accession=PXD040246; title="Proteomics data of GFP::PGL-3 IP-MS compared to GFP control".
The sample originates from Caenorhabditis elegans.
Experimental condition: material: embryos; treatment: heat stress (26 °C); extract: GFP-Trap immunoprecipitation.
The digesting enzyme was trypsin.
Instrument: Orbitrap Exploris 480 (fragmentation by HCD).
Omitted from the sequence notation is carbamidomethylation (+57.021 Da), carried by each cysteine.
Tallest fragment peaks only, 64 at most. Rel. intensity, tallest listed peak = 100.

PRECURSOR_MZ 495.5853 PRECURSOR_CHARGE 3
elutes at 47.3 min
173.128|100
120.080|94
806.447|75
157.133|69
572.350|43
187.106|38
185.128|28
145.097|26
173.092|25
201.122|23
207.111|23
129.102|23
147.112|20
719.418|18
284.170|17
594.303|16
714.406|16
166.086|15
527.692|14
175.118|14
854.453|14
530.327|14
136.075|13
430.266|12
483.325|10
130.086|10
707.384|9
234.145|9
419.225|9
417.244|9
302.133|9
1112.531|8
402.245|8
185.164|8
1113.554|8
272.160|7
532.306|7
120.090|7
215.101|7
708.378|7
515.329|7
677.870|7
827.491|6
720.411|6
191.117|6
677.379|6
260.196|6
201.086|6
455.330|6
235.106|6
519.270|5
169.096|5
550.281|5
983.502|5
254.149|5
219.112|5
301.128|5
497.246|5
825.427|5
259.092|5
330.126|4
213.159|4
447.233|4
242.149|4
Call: SLTAEEFLFYHK [0.98]
Backbone bonds with an ion: 9 of 11
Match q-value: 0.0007
From protein: Suppressor of Ty 6 homolog (emb-5, P34703)
Residues: 617-628
Organism: Caenorhabditis elegans
Neutral mass: 1483.734 Da
Order taken from the database: S1-L2, T3-A4
Annotated peaks:
173.128|100 a2
120.080|94 F immonium
806.447|75 unassigned
157.133|69 unassigned
572.350|43 unassigned
187.106|38 unassigned
185.128|28 unassigned
145.097|26 unassigned
173.092|25 unassigned
201.122|23 b2
207.111|23 unassigned
129.102|23 y1-H2O
147.112|20 y1
719.418|18 unassigned
284.170|17 y2
594.303|16 y4
714.406|16 unassigned
166.086|15 unassigned
527.692|14 unassigned
175.118|14 unassigned
854.453|14 y6
530.327|14 unassigned
136.075|13 Y immonium
430.266|12 unassigned
483.325|10 unassigned
130.086|10 y1-NH3
707.384|9 y5
234.145|9 unassigned
419.225|9 unassigned
417.244|9 unassigned
302.133|9 int TAE
1112.531|8 y8
402.245|8 unassigned
185.164|8 unassigned
1113.554|8 unassigned
272.160|7 unassigned
532.306|7 unassigned
120.090|7 unassigned
215.101|7 unassigned
708.378|7 unassigned
515.329|7 unassigned
677.870|7 unassigned
827.491|6 unassigned
720.411|6 unassigned
191.117|6 unassigned
677.379|6 unassigned
260.196|6 unassigned
201.086|6 unassigned
455.330|6 unassigned
235.106|6 unassigned
519.270|5 unassigned
169.096|5 unassigned
550.281|5 unassigned
983.502|5 y7
254.149|5 unassigned
219.112|5 unassigned
301.128|5 unassigned
497.246|5 unassigned
825.427|5 unassigned
259.092|5 unassigned
330.126|4 int AEE
213.159|4 unassigned
447.233|4 y3
242.149|4 unassigned